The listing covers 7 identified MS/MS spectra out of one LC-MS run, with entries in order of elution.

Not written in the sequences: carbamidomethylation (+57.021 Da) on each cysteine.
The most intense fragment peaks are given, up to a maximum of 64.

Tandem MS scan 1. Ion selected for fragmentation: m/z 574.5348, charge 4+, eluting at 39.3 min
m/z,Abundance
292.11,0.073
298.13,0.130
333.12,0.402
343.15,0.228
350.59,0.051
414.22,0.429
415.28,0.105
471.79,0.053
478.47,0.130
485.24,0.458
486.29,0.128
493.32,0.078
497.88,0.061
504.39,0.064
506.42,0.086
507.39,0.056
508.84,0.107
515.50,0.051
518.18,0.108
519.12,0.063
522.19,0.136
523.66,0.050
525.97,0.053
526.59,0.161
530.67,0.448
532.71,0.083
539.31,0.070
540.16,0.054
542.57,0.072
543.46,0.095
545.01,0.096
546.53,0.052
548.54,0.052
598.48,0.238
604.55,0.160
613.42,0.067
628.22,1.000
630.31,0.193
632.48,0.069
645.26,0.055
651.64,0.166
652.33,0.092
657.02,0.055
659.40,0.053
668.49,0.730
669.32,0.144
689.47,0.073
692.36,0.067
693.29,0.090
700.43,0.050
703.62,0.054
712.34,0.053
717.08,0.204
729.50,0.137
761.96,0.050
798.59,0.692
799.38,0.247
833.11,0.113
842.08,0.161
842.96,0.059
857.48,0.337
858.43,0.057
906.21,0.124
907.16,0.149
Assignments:
| m/z | ion |
|---|---|
| 343.15 | y3 |
| 414.22 | y4 |
| 485.24 | y5 |
| 613.42 | y6 |
| 700.43 | y7 |
| 668.49 | b15(2+) |
| 717.08 | b16(2+) |
| 798.59 | b17(2+) |
| 842.08 | b18(2+) |
| 906.21 | b19(2+) |
| 415.28 | y4 isotope |
| 486.29 | y5 isotope |
What it could be:
1. TGPAGGFQAAPHTAAPYSQAAPAR - 0.90

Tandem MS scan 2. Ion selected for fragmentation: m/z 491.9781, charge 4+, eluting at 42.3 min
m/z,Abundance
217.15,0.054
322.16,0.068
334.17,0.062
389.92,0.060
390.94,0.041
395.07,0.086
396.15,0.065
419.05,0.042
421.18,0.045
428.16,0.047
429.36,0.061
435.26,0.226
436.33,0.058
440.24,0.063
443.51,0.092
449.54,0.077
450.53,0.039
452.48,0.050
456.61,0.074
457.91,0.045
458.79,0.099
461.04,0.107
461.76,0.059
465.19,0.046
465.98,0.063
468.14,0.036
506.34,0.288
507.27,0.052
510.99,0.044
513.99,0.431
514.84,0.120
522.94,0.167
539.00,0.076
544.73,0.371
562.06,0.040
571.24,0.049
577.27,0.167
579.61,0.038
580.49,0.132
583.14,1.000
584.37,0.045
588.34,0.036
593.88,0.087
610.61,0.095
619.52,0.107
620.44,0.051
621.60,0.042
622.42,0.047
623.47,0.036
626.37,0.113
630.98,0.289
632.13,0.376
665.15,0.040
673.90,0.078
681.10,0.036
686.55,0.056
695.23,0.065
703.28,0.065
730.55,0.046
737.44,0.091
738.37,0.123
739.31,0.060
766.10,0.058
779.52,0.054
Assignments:
| m/z | ion |
|---|---|
| 322.16 | y2 |
| 435.26 | y3 |
| 506.34 | y4 |
| 619.52 | y5 |
| 779.52 | y6 |
| 458.79 | y7(2+) |
| 522.94 | y8(2+) |
| 580.49 | y9(2+) |
| 630.98 | y10(2+) |
| 544.73 | y13(3+) |
| 583.14 | y14(3+) |
| 632.13 | y15(3+) |
| 334.17 | b3 |
| 461.04 | b8(2+) |
| 593.88 | b10(2+) |
| 436.33 | y3 isotope |
| 507.27 | y4 isotope |
| 620.44 | y5 isotope |
What it could be:
1. AM[Oxidation]DNKETDQHCLALFR - 0.99

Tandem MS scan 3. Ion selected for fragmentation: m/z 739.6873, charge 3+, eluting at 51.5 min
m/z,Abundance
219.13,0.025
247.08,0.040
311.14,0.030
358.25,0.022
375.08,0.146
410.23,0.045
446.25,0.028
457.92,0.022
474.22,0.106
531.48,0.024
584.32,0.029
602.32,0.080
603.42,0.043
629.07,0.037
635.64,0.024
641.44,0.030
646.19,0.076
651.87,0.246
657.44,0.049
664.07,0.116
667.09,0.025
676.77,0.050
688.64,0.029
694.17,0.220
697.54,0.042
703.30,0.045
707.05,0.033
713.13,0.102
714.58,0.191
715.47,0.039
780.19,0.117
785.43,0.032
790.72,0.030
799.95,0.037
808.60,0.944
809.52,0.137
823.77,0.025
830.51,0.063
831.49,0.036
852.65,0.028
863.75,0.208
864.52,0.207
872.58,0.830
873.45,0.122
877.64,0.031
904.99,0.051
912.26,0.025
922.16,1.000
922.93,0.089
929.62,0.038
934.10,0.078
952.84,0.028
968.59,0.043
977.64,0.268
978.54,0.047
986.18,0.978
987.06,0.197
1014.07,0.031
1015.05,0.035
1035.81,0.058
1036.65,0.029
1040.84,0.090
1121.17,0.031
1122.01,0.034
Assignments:
| m/z | ion |
|---|---|
| 664.07 | y11(2+) |
| 714.58 | y12(2+) |
| 780.19 | y13(2+) |
| 808.60 | y14(2+) |
| 872.58 | y15(2+) |
| 922.16 | y16(2+) |
| 986.18 | y17(2+) |
| 247.08 | b2 |
| 375.08 | b3 |
| 474.22 | b4 |
| 602.32 | b5 |
| 584.32 | b5-H2O |
| 219.13 | a2 |
What it could be:
1. M[Oxidation]VQVQGMTGNIQFDTYGRR - 0.99

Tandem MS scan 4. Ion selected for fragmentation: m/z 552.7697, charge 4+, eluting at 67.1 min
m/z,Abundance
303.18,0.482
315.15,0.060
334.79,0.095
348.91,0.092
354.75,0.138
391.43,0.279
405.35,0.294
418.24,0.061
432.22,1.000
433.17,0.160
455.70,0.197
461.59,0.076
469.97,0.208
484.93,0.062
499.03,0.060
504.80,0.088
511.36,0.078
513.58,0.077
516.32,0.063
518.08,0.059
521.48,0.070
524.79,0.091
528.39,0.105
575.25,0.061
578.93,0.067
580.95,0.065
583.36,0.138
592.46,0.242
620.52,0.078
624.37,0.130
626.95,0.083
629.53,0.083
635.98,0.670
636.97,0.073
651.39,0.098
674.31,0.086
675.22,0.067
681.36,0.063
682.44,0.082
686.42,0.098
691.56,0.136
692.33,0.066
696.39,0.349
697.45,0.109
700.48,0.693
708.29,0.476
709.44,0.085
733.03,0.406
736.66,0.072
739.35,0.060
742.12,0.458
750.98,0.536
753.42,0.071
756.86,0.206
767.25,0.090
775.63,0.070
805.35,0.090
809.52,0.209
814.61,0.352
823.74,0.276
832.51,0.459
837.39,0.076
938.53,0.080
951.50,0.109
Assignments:
| m/z | ion |
|---|---|
| 303.18 | y2 |
| 432.22 | y3 |
| 708.29 | y5 |
| 354.75 | y5(2+) |
| 837.39 | y6 |
| 951.50 | y7 |
| 592.46 | y9(2+) |
| 635.98 | y10(2+) |
| 700.48 | y11(2+) |
| 756.86 | y12(2+) |
| 696.39 | b6 |
| 348.91 | b6(2+) |
| 809.52 | b7 |
| 405.35 | b7(2+) |
| 938.53 | b8 |
| 469.97 | b8(2+) |
| 629.53 | b11(2+) |
| 686.42 | b12(2+) |
| 750.98 | b13(2+) |
| 832.51 | b14(2+) |
| 626.95 | y10-H2O(2+) |
| 583.36 | b5 or y9-H2O(2+) |
| 433.17 | y3 isotope |
| 697.45 | b6 isotope |
| 709.44 | y5 isotope |
What it could be:
1. GKYAYLLESTMNEYIEQR - 0.99

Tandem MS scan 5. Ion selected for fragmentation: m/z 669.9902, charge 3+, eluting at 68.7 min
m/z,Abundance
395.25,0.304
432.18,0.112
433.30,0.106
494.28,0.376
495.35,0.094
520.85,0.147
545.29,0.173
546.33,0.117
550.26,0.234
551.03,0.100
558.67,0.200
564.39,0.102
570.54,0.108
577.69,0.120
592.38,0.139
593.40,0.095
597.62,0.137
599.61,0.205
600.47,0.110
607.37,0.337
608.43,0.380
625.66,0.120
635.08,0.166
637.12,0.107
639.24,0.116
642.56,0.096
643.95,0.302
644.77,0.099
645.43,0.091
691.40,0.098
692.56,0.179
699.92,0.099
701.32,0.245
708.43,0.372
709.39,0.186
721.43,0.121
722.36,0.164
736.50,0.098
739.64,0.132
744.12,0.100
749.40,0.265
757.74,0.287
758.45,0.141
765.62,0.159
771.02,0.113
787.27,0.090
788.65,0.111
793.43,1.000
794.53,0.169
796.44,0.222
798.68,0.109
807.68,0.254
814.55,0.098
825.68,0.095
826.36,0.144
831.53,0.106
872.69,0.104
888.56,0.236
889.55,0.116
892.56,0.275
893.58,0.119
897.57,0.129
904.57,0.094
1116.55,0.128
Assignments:
| m/z | ion |
|---|---|
| 395.25 | y3 |
| 494.28 | y4 |
| 607.37 | y5 |
| 736.50 | y6 |
| 793.43 | y7 |
| 892.56 | y8 |
| 1116.55 | b10 |
| 558.67 | b10(2+) |
| 608.43 | b11(2+) |
| 701.32 | b13(2+) |
| 807.68 | b15(2+) |
| 495.35 | y4 isotope |
| 794.53 | y7 isotope |
| 893.58 | y8 isotope |
What it could be:
1. DPDTKAWNGMVGELVYGR - 0.90

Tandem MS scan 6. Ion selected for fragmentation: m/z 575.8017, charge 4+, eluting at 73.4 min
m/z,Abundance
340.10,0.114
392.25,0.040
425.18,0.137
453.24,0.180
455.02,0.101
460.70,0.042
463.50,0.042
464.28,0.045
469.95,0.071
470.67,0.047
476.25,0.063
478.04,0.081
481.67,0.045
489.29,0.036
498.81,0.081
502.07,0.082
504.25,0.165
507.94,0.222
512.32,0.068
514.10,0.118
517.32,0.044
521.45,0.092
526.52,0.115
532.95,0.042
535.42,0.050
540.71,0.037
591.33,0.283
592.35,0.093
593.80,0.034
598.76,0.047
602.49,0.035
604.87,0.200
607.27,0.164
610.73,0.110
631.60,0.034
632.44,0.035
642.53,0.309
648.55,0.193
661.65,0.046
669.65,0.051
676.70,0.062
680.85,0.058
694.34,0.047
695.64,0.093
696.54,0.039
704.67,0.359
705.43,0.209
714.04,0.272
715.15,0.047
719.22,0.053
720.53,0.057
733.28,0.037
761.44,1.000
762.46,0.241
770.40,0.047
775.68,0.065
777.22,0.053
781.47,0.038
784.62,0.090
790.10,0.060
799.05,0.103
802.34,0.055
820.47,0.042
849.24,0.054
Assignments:
| m/z | ion |
|---|---|
| 504.25 | y4 |
| 591.33 | y5 |
| 761.44 | y7 |
| 784.62 | y14(2+) |
| 648.55 | y17(3+) |
| 733.28 | b6 |
| 820.47 | b7 |
| 714.04 | b12(2+) |
| 799.05 | b14(2+) |
| 642.53 | y17-H2O(3+) |
| 340.10 | b3-H2O |
| 453.24 | b4-H2O |
| 704.67 | y6 or b12-H2O(2+) |
| 592.35 | y5 isotope |
| 762.46 | y7 isotope |
What it could be:
1. EEVIDFSKPFM[Oxidation]SLGISIMIK - 0.90
2. EEVIDFSKPFMSLGISIM[Oxidation]IK - 0.10
The fragments leave the site open.

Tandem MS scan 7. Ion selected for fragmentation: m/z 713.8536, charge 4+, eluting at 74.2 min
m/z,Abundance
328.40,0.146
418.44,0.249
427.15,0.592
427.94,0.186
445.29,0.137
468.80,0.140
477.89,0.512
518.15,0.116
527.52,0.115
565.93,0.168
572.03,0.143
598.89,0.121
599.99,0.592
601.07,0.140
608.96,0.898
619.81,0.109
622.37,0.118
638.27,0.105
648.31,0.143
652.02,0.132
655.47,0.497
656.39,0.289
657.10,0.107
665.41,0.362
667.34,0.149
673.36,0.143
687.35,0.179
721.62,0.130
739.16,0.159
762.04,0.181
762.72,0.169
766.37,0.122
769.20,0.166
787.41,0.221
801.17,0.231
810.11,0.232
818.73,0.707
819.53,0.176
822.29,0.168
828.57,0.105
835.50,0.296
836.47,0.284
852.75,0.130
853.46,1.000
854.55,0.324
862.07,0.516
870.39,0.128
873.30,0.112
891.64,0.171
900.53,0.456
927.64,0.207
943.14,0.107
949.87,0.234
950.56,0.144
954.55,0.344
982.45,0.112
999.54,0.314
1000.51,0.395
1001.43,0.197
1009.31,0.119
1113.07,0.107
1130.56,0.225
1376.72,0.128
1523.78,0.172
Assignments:
| m/z | ion |
|---|---|
| 445.29 | y4 |
| 655.47 | y6 |
| 853.46 | y8 |
| 954.55 | y9 |
| 477.89 | y9(2+) |
| 527.52 | y10(2+) |
| 608.96 | y11(2+) |
| 665.41 | y12(2+) |
| 739.16 | y13(2+) |
| 862.07 | y15(2+) |
| 927.64 | y16(2+) |
| 1009.31 | y17(2+) |
| 673.36 | b7 |
| 999.54 | b9 |
| 1130.56 | b10 |
| 1376.72 | b12 |
| 1523.78 | b13 |
| 762.72 | b13(2+) |
| 818.73 | b14(2+) |
| 900.53 | b15(2+) |
| 949.87 | b16(2+) |
| 1000.51 | b17(2+) |
| 835.50 | y8-H2O |
| 982.45 | b9-NH3 |
| 810.11 | b14-H2O(2+) |
| 891.64 | b15-H2O(2+) |
| 427.15 | y8(2+) or y4-H2O |
| 854.55 | y8 isotope |
What it could be:
1. GSLINSTYYMMDFLYVTPTPLQAAR - 0.99

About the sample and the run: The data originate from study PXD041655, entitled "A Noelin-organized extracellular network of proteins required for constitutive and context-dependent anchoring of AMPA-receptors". The study's record names Mus musculus and Rattus norvegicus. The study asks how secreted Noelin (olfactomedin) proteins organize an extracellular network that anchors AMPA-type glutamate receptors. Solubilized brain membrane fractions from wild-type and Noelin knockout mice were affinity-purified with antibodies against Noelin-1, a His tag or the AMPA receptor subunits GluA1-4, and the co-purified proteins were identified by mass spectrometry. Sample conditions: method: Orbitrap Elite, nanoLC-MS/MS, CID top-10, positive; genotype: Noelin-1/2/3 triple knockout; treatment: affinity purification with anti-GluA1-4 antibody mix. The peptides come from proteins digested with trypsin. Fragmentation used: CID. Fragment m/z values are accurate only to about 0.5.